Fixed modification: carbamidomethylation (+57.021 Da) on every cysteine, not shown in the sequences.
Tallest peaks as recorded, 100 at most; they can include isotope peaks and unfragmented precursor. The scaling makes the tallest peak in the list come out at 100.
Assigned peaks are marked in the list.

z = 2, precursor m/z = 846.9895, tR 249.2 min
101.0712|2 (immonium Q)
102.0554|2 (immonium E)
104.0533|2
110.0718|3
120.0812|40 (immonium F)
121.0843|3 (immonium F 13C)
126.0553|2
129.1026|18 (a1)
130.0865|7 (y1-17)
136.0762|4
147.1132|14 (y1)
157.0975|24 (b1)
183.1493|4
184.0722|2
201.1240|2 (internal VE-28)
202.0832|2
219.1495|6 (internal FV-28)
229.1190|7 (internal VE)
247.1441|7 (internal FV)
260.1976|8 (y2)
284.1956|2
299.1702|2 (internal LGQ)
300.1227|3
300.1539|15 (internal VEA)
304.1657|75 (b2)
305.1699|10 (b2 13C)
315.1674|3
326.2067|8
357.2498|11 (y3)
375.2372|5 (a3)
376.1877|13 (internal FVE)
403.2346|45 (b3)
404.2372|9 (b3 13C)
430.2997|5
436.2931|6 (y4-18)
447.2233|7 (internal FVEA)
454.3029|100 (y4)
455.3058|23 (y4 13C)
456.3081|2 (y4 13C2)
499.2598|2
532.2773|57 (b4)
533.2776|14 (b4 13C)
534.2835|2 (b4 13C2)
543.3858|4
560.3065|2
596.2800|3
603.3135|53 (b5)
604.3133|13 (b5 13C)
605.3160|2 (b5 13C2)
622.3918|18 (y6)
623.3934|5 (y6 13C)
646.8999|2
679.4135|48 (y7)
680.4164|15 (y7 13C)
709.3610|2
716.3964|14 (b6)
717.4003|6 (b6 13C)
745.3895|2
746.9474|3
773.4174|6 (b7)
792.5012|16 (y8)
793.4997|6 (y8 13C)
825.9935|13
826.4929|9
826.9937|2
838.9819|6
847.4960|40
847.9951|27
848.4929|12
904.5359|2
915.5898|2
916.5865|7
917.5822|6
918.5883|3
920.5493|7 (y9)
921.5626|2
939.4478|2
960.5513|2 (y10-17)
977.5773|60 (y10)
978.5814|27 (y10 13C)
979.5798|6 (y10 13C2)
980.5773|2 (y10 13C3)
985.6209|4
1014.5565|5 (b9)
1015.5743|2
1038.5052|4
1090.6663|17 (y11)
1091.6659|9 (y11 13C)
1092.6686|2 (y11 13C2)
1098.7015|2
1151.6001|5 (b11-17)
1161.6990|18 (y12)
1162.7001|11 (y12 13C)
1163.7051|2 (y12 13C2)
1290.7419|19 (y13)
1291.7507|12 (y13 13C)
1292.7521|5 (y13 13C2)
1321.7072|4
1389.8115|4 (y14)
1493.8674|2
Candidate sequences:
- (+43.01)-LFVEALGQIGPAPPLK: very strong
PTMs: carbamylation on the N-terminus; Precursor error: +2.0 ppm; Share of listed intensity explained: 82%; From protein: Multifunctional protein CAD (CAD, P27708); Species: Homo sapiens; Order not shown by the fragments: P11-A12

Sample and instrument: organism=Homo sapiens. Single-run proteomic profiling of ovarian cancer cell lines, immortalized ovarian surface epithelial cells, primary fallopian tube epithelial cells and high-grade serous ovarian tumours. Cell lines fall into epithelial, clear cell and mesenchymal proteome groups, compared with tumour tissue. The sample: material: cell line; strain: TOV112D. The peptides result from digestion with trypsin. Fragmentation = HCD.